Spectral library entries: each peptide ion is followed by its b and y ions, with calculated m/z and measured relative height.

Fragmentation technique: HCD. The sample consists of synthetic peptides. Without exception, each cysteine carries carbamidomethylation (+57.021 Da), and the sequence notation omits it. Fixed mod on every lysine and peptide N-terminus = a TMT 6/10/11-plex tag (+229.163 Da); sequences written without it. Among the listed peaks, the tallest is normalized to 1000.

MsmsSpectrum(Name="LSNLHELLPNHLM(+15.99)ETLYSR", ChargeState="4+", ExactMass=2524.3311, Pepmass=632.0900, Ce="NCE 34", peaks=[(175.119, 110, "y1"), (343.254, 70, "b1"), (397.740, 590, "b5(2+)"), (425.214, 90, "y3"), (462.261, 1000, "b6(2+)"), (499.951, 300, "b11(3+)"), (518.803, 670, "b7(2+)"), (537.645, 120, "b12(3+)"), (538.298, 120, "y4"), (544.329, 490, "b3"), (575.345, 400, "b8(2+)"), (583.287, 160, "y9(2+)"), (586.657, 60, "b13(3+)"), (623.649, 140, "y15(3+)"), (639.346, 130, "y5"), (657.413, 740, "b4"), (680.893, 410, "b10(2+)"), (688.835, 870, "y11(2+)"), (728.369, 50, "y18(3+)"), (745.377, 170, "y12(2+)"), (768.389, 390, "y6"), (801.919, 150, "y13(2+)"), (866.440, 190, "y14(2+)"), (915.424, 300, "y7"), (1028.508, 130, "y8"), (1149.683, 50, "b8")])

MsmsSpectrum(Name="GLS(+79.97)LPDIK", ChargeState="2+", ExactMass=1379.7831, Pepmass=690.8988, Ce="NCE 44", peaks=[(287.192, 720, "b1"), (351.223, 10, "y4(2+)"), (376.276, 650, "y1"), (400.276, 360, "b2"), (489.360, 1000, "y2"), (604.387, 60, "y3"), (701.440, 520, "y4"), (814.524, 60, "y5")])

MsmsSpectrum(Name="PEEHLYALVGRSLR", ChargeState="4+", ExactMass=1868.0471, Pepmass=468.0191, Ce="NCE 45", peaks=[(175.119, 390, "y1"), (288.203, 40, "y2"), (294.682, 20, "y5(2+)"), (327.223, 10, "b1"), (344.217, 40, "y6(2+)"), (361.687, 270, "b4(2+)"), (375.235, 90, "y3"), (400.759, 60, "y7(2+)"), (418.229, 50, "b5(2+)"), (436.277, 130, "y8(2+)"), (456.266, 740, "b2"), (499.761, 20, "b6(2+)"), (517.809, 220, "y9(2+)"), (531.336, 60, "y4"), (574.351, 90, "y10(2+)"), (585.308, 1000, "b3"), (588.358, 40, "y5"), (642.880, 10, "y11(2+)"), (687.426, 40, "y6"), (722.367, 180, "b4"), (800.510, 30, "y7"), (835.451, 10, "b5"), (871.547, 30, "y8"), (1034.611, 10, "y9")])

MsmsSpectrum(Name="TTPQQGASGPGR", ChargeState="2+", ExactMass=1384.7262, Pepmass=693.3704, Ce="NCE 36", peaks=[(175.119, 230, "y1"), (329.193, 60, "y3"), (331.218, 460, "b1"), (386.215, 70, "y4"), (432.266, 510, "b2"), (473.247, 60, "y5"), (601.305, 180, "y7"), (657.377, 150, "b4"), (729.364, 40, "y8"), (785.435, 150, "b5"), (842.457, 130, "b6"), (913.494, 190, "b7"), (954.475, 1000, "y10"), (1000.526, 140, "b8"), (1055.523, 410, "y11"), (1057.548, 140, "b9")])

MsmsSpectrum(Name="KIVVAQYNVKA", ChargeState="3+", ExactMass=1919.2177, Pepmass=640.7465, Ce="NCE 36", peaks=[(294.218, 130, "b1(2+)"), (350.760, 400, "b2(2+)"), (400.294, 1000, "b3(2+)"), (447.313, 510, "y2"), (449.828, 860, "b4(2+)"), (485.347, 650, "b5(2+)"), (546.381, 250, "y3"), (549.376, 920, "b6(2+)"), (587.428, 80, "b1"), (630.908, 300, "b7(2+)"), (660.424, 500, "y4"), (687.929, 290, "b8(2+)"), (700.512, 70, "b2"), (737.463, 110, "b9(2+)"), (799.581, 130, "b3"), (823.488, 390, "y5"), (898.649, 110, "b4"), (951.546, 160, "y6"), (969.686, 140, "b5"), (1022.583, 200, "y7"), (1097.745, 90, "b6"), (1121.652, 140, "y8"), (1220.720, 30, "y9"), (1260.808, 20, "b7"), (1333.804, 20, "y10"), (1374.851, 30, "b8"), (1473.919, 10, "b9")])

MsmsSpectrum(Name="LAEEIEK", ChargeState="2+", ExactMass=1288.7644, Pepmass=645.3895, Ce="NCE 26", peaks=[(343.254, 940, "b1"), (376.276, 650, "y1"), (414.291, 460, "b2"), (505.318, 400, "y2"), (543.334, 540, "b3"), (618.402, 540, "y3"), (672.377, 600, "b4"), (747.445, 480, "y4"), (785.461, 360, "b5"), (876.488, 430, "y5"), (914.503, 460, "b6"), (947.525, 1000, "y6")])

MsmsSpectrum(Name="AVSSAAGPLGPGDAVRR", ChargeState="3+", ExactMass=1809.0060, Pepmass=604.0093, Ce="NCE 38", peaks=[(166.114, 10, "y2(2+)"), (175.119, 310, "y1"), (215.648, 10, "y3(2+)"), (251.166, 750, "y4(2+)"), (301.207, 140, "b1"), (308.680, 20, "y5(2+)"), (331.220, 10, "y2"), (385.717, 310, "y7(2+)"), (400.276, 140, "b2"), (414.228, 340, "y8(2+)"), (430.288, 20, "y3"), (470.770, 20, "y9(2+)"), (487.308, 70, "b3"), (501.326, 140, "y4"), (519.296, 230, "y10(2+)"), (547.807, 230, "y11(2+)"), (574.340, 230, "b4"), (583.325, 70, "y12(2+)"), (618.844, 40, "y13(2+)"), (645.377, 460, "b5"), (662.360, 30, "y14(2+)"), (673.374, 30, "y6"), (705.876, 80, "y15(2+)"), (716.414, 320, "b6"), (755.410, 90, "y16(2+)"), (770.427, 150, "y7"), (773.435, 1000, "b7"), (818.454, 170, "b16(2+)"), (827.448, 540, "y8"), (870.488, 20, "b8"), (940.532, 40, "y9"), (983.572, 70, "b9"), (1037.585, 20, "y10"), (1040.594, 60, "b10"), (1094.607, 20, "y11"), (1309.695, 50, "b13")])

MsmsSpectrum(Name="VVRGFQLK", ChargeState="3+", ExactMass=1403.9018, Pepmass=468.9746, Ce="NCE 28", peaks=[(245.184, 38, "y2(2+)"), (292.708, 423, "b3(2+)"), (309.213, 77, "y3(2+)"), (321.218, 115, "b4(2+)"), (329.239, 154, "b1"), (376.276, 1000, "y1"), (394.753, 115, "b5(2+)"), (428.307, 115, "b2"), (458.782, 423, "b6(2+)"), (489.360, 1000, "y2"), (515.324, 192, "b7(2+)"), (538.843, 192, "y7(2+)"), (617.418, 269, "y3"), (821.508, 154, "y5")])

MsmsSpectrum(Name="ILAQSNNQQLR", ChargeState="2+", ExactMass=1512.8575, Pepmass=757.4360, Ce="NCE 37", peaks=[(175.119, 580, "y1"), (288.203, 90, "y2"), (343.254, 1000, "b1"), (416.262, 100, "y3"), (456.338, 660, "b2"), (527.375, 480, "b3"), (544.320, 90, "y4"), (655.434, 450, "b4"), (658.363, 100, "y5"), (742.466, 180, "b5"), (772.406, 100, "y6"), (856.509, 170, "b6"), (859.438, 270, "y7"), (970.552, 160, "b7"), (987.497, 250, "y8"), (1058.534, 610, "y9"), (1098.610, 110, "b8"), (1171.618, 960, "y10"), (1226.669, 80, "b9")])

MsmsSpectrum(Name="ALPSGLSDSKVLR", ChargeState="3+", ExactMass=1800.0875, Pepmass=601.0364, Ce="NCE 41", peaks=[(175.119, 770, "y1"), (288.203, 80, "y2"), (301.207, 960, "b1"), (372.768, 20, "y4(2+)"), (387.271, 40, "y3"), (414.291, 820, "b2"), (416.284, 730, "y5(2+)"), (473.798, 40, "y6(2+)"), (511.344, 10, "b3"), (517.314, 40, "y7(2+)"), (573.856, 30, "y8(2+)"), (598.376, 110, "b4"), (602.367, 80, "y9(2+)"), (645.883, 100, "y10(2+)"), (655.398, 450, "b5"), (694.409, 1000, "y11(2+)"), (707.919, 220, "b10(2+)"), (750.951, 210, "y12(2+)"), (757.453, 140, "b11(2+)"), (768.482, 100, "b6"), (813.995, 130, "b12(2+)"), (831.561, 170, "y5"), (855.514, 60, "b7"), (946.588, 50, "y6"), (970.541, 210, "b8"), (1033.620, 140, "y7"), (1057.573, 30, "b9"), (1146.704, 30, "y8"), (1203.726, 80, "y9"), (1290.758, 110, "y10"), (1387.811, 210, "y11"), (1414.831, 40, "b10")])

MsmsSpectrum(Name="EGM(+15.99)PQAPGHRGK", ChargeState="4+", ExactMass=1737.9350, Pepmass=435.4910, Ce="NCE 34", peaks=[(294.182, 100, "y6(3+)"), (359.213, 40, "b1"), (376.276, 30, "y1"), (392.243, 60, "y5(2+)"), (392.898, 70, "y9(3+)"), (416.234, 460, "b2"), (433.297, 50, "y2"), (440.769, 1000, "y6(2+)"), (476.288, 600, "y7(2+)"), (540.317, 160, "y8(2+)"), (563.270, 540, "b3"), (588.844, 320, "y9(2+)")])

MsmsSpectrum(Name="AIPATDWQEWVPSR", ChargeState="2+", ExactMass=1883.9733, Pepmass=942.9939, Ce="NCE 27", peaks=[(175.119, 30, "y1"), (301.207, 350, "b1"), (359.204, 160, "y3"), (414.291, 1000, "b2"), (458.272, 40, "y4"), (511.344, 10, "b3"), (582.381, 30, "b4"), (644.352, 80, "y5"), (683.429, 20, "b5"), (736.352, 40, "y12(2+)"), (773.394, 10, "y6"), (792.894, 30, "y13(2+)"), (798.456, 200, "b6"), (901.453, 10, "y7"), (984.535, 10, "b7"), (1087.532, 150, "y8"), (1112.594, 10, "b8"), (1241.636, 40, "b9"), (1303.607, 10, "y10"), (1427.716, 10, "b10"), (1471.696, 270, "y12"), (1526.784, 30, "b11"), (1584.781, 20, "y13")])